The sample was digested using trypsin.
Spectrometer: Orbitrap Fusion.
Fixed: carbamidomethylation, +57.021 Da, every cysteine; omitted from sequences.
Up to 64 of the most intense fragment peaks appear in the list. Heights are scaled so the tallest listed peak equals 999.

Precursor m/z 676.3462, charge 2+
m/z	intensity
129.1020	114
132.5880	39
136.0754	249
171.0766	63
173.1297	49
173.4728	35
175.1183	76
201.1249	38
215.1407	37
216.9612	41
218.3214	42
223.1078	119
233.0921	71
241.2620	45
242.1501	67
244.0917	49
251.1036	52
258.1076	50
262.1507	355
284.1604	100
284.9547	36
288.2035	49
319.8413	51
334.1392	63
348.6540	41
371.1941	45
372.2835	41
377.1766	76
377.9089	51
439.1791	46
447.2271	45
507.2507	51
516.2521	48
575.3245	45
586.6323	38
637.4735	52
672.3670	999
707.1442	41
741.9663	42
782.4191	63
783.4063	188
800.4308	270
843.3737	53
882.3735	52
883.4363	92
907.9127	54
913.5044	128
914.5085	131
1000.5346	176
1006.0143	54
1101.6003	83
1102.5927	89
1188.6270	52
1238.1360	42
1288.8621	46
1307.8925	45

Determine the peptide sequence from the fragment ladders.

The neutral mass calculated from the precursor m/z 676.3462 and charge 2+ is 1350.678 Da.

y ladder from the C-terminus, baseline water + proton = 19.018:
y1 175.1183: +156.1005 = R
y2 262.1507: +87.0324 = S
y3 377.1766: +115.0259 = D
y5 575.3245: +198.1479 = perhaps V + V
y6 672.3670: +97.0425 = P
y7 800.4308: +128.0638 = Q
y8 913.5044: +113.0736 = L/I
y9 1000.5346: +87.0302 = S
y10 1101.6003: +101.0657 = T
y11 1188.6270: +87.0267 = S
Gap from the last y ion to MH+: 163.06 = Y

b series, read from the N-terminus, starting from a proton (1.007):
b2 251.1036: +250.0963 = a gap (could be S + Y, in either order)
b4 439.1791: +188.0755 = a gap (could be G + M, or S + T, in either order)

These singly charged ions give only part of the sequence: YSTSLQP(198.1479 Da)DSR. I and L are not distinguished.

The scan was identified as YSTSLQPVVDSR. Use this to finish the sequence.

VV weighs 198.137, for the gap of 198.1479.
The peptide's calculated mass is 1350.678 Da.

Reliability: 99%
Ions assigned:
| m/z | ion |
|---|---|
| 136.0754 | imm. Y |
| 173.1297 | internal SL-CO |
| 175.1183 | y1 |
| 201.1249 | internal SL |
| 223.1078 | a2 |
| 233.0921 | b2-H2O |
| 242.1501 | internal LQ |
| 251.1036 | b2 |
| 262.1507 | y2 |
| 334.1392 | b3-H2O |
| 377.1766 | y3 |
| 439.1791 | b4 |
| 575.3245 | y5 |
| 672.3670 | y6 |
| 782.4191 | y7-H2O |
| 783.4063 | y7-NH3 |
| 800.4308 | y7 |
| 913.5044 | y8 |
| 914.5085 | y8 isotope |
| 1000.5346 | y9 |
| 1101.6003 | y10 |
| 1188.6270 | y11 |